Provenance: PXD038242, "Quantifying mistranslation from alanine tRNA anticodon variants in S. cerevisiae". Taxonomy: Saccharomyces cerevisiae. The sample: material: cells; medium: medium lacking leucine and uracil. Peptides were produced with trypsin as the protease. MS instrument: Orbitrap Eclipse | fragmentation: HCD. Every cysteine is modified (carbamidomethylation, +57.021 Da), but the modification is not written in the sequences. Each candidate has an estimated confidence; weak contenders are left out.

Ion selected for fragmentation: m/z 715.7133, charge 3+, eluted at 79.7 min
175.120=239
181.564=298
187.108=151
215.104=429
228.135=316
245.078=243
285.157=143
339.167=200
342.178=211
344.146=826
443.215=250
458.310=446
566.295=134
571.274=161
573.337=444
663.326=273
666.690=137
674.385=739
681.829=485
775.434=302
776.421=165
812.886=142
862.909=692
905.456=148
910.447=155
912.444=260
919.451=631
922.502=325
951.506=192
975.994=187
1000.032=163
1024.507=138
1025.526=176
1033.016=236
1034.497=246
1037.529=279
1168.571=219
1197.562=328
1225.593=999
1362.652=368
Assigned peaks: 175.12 (y1), 663.33 (y5), 666.69 (y15^3+), 905.46 (y7), 1034.50 (y8), 1197.56 (y9)
Proposed sequence: FPLK(ac)K(ac)HIYEEICSQLR
ID confidence: outside chance